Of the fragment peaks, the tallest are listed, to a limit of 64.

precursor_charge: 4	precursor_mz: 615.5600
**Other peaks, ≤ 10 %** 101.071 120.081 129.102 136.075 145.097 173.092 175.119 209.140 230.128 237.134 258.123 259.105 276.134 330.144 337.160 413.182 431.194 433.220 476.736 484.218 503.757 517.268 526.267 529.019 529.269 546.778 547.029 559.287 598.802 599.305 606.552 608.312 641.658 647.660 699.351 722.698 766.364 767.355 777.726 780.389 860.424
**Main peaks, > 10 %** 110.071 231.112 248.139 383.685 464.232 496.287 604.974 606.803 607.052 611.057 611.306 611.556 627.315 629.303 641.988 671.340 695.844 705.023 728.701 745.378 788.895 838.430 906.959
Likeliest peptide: QFATAQHVSVHGYNGRETLTSR, very strong
Modifications: none
Chemical formula: C105H163N35O34
Calculated monoisotopic mass: 2458.2102 Da
Precursor mass error: +0.3 ppm
Intensity explained: 85%
Cleavages seen: 14 of 21
Protein's organism: Akkermansia muciniphila
Measured neutral mass: 2458.211 Da
Residues the ladder does not order: N14-S21
Assignments: y_1 at 175.12, y_9^2+ at 517.27, y_10^2+ at 598.80, y_11^2+ at 627.32, y_12^2+ at 695.84, y_12^3+ at 464.23, y_13^2+ at 745.38, y_14^2+ at 788.90, y_14^3+ at 526.27, y_15^2+ at 838.43, y_15^3+ at 559.29, y_16^2+ at 906.96, y_16^3+ at 604.97, y_17^3+ at 647.66, y_18^3+ at 671.34, y_19^3+ at 705.02, y_19^4+ at 529.02, y_20^3+ at 728.70, y_20^4+ at 546.78, y_21^3+ at 777.73, b_2 at 276.13, y_4-17^2+ at 230.13, b_2-18 at 258.12, b_2-17 at 259.11, b_3-17 at 330.14, b_4-17 at 431.19, b_6-18 at 629.30, b_7-18 at 766.36, b_7-18^2+ at 383.69, b_8-18^2+ at 433.22, b_9-18^2+ at 476.74, a_1 at 101.07, a_2 at 248.14, precursor-18^4+ at 611.06, precursor-17^4+ at 611.31, internal-AT-28 at 145.10, internal-AT at 173.09, internal-HV-28 at 209.14, internal-HV at 237.13, internal-AQH at 337.16, immonium H at 110.07, immonium F at 120.08, immonium Y at 136.08, y_19^4+ M+1 at 529.27, y_20^4+ M+1 at 547.03, y_10^2+ M+1 at 599.31, precursor-17^4+ M+1 at 611.56

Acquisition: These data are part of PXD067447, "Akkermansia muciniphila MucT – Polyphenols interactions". The sample was prepared from Akkermansia muciniphila ATCC BAA-835. Recorded for this sample: strain: MucT (ATCC BAA-835); material: cells; medium: basal medium; treatment: vehicle control; time: 21 h. The peptides come from proteins digested with trypsin. The fragmentation method was HCD, and the measurements were made on Orbitrap Exploris 480.